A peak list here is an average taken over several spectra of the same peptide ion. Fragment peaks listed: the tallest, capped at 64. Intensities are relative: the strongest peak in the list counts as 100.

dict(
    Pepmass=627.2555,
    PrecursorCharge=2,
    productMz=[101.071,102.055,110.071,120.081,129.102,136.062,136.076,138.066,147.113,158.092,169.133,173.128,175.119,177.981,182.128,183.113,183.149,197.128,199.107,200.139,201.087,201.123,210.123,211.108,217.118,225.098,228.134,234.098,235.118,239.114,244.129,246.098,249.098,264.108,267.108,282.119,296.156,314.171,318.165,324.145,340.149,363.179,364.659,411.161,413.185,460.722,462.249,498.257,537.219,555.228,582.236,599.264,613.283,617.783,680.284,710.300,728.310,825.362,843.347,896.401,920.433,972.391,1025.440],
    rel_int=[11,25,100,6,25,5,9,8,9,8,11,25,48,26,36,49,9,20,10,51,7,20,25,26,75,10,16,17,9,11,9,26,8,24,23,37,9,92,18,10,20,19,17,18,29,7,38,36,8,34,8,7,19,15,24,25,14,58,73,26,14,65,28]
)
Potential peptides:
- GSHEYCDVMGR: 0.99
Chemical formula: C50H76N16O18S2; Theoretical neutral mass: 1252.4965 Da; Bonds covered: 7 of 10; Protein: 2-amino-3-ketobutyrate coenzyme A ligase (kbl, P0AB77)
Ions assigned:
mz,ion
175.119,y1
363.179,y3
462.249,y4
680.284,y6
843.347,y7
972.391,y8
555.228,y9^2
282.119,b3
411.161,b4
158.092,y1-NH3
264.108,b3-H2O
102.055,Imm-E
110.071,Imm-H
136.076,Imm-Y

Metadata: The specimen is from Escherichia coli. The peptide ions were fragmented by HCD.